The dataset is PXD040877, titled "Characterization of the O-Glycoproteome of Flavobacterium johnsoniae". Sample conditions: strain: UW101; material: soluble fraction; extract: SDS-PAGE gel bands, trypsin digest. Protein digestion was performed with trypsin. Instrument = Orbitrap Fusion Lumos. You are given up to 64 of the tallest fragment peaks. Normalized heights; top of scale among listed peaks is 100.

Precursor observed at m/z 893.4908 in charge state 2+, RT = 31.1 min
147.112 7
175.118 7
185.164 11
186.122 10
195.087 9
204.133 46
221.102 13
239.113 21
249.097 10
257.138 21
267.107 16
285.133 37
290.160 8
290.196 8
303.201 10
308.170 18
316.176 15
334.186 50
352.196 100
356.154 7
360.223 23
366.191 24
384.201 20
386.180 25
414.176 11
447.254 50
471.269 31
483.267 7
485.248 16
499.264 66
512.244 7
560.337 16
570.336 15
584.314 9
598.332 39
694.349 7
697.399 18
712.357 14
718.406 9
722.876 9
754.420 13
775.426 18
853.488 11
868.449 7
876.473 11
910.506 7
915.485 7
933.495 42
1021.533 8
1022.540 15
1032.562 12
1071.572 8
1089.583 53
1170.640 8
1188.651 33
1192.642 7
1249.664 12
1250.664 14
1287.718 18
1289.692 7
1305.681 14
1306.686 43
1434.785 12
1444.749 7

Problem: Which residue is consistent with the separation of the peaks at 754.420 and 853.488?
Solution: The spacing of 99.068 matches valine (V), whose residue mass is 99.068.

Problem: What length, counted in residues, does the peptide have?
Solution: 19 residues.

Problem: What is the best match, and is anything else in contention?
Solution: ITHFVVGVGTGGTISGVGK
Reliability: confident, 99%

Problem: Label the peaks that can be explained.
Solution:
352.196 → b3
499.264 → b4
1089.583 → y13
447.254 → y5
334.186 → b3-H2O
204.133 → y2
933.495 → y11
598.332 → b5
285.133 → HF internal
1188.651 → y14
471.269 → a4
386.180 → THF internal
360.223 → y4
239.113 → TH internal
257.138 → HF-CO internal
384.201 → HFV internal
1287.718 → y15
775.426 → y9
697.399 → b6
485.248 → THFV internal
560.337 → y6
570.336 → a5
754.420 → b7
221.102 → TH-H2O internal
1032.562 → y12
1434.785 → y16
853.488 → b8
876.473 → y10
303.201 → y3
186.122 → y2-H2O
718.406 → y8
1071.572 → y13-H2O
1170.640 → y14-H2O
915.485 → y11-H2O
147.112 → y1
483.267 → HFVV internal
910.506 → b9